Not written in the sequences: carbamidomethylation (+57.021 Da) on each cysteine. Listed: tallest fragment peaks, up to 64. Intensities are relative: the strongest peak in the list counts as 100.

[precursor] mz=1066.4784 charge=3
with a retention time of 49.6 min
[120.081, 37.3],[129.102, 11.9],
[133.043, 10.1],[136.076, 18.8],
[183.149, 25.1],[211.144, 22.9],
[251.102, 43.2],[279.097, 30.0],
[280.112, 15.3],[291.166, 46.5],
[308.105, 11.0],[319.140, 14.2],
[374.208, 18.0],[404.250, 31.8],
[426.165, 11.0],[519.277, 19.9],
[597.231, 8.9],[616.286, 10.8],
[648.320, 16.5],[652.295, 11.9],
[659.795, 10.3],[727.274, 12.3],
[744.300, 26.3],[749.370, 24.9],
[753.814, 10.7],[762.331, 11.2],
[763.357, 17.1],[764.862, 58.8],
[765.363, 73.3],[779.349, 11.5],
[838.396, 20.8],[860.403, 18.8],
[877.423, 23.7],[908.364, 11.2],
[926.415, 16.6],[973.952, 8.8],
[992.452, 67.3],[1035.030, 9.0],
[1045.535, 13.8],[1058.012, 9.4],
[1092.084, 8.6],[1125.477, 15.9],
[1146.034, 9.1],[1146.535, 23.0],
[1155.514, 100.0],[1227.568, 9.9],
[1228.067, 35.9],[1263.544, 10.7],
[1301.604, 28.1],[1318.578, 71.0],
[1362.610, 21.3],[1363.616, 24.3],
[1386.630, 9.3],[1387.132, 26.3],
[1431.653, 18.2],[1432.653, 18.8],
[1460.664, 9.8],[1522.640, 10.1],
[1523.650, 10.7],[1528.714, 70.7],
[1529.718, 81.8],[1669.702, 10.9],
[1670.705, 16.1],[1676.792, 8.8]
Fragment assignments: 120.08 immonium F, 129.10 y1-H2O, 133.04 immonium C(cam), 136.08 immonium Y, 183.15 internal-PL-CO, 211.14 internal-PL, 251.10 a2, 279.10 b2, 280.11 internal-CF-CO, 291.17 y3, 308.11 internal-CF, 319.14 internal-FGN, 374.21 internal-PLY, 404.25 y4, 426.17 b3, 519.28 y5, 597.23 b5, 648.32 y6, 652.30 internal-PLYYD, 659.80 y11++, 727.27 b6-NH3, 744.30 b6, 749.37 y7, 764.86 y13++, 765.36 y13++ iso1, 838.40 y14++, 860.40 y8-NH3, 877.42 y8, 992.45 y9, 1146.03 y20++, 1146.54 y20++ iso1, 1155.51 y10, 1227.57 y21++, 1263.54 b11, 1318.58 y11, 1362.61 b12, 1363.62 b12 iso1, 1386.63 y24++, 1387.13 y24++ iso1, 1431.65 y12, 1432.65 y12 iso1, 1522.64 b13, 1523.65 b13 iso1, 1528.71 y13, 1529.72 y13 iso1, 1669.70 b14, 1670.71 b14 iso1
ID: DYFGNFYGKNGVCFPLYYDQTEDIGSK (confident, 99%)
Modified residues: only the fixed ones
Formula: C147H201N33O46S
Monoisotopic mass: 3196.4124 Da
Precursor mass error: +0.3 ppm
Backbone bonds with an ion: 19 of 26
Observed mass: 3196.413 Da

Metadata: The sample: run type: standard. The peptide ions were fragmented by HCD. Source: synthetic peptides.